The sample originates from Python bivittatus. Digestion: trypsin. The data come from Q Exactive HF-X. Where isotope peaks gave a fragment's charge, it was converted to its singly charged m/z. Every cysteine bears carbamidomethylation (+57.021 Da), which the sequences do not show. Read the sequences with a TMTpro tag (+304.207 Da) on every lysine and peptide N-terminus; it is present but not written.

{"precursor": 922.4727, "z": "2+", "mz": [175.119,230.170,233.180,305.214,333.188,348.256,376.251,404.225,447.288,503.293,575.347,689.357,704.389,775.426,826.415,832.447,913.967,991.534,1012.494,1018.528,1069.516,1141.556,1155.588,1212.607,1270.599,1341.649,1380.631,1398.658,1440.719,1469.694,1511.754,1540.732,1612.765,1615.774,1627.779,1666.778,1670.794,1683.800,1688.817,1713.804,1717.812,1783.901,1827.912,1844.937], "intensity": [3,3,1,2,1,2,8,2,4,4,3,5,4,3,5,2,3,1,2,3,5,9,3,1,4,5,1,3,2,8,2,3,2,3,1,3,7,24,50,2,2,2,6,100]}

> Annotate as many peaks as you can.
175.12 y1 | 333.19 y3 | 404.23 y4 | 503.29 y5 | 689.36 y7 | 826.42 y8 | 1012.49 y9 | 1069.52 y10 | 376.25 b1 | 447.29 b2 | 575.35 b3 | 704.39 b4 | 775.43 b5 | 832.45 b6 | 1018.53 b7 | 1155.59 b8 | 1212.61 b9 | 1341.65 b10 | 1440.72 b11 | 1511.75 b12 | 1380.63 y13-NH3 | 348.26 a1 | 305.21 tag ion

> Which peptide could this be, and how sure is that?
AAQEAGWHGEVAGTR
Certainty: 99%

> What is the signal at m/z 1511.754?
m/z 1511.754 corresponds to b12, i.e. the first 12 residues (AAQEAGWHGEVA), charge 1+.

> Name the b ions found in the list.
b1, b2, b3, b4, b5, b6, b7, b8, b9, b10, b11 and b12.

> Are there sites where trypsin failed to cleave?
The peptide contains none.

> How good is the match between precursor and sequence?
The mass error is +0.6 ppm, as the calculated m/z is 922.4722.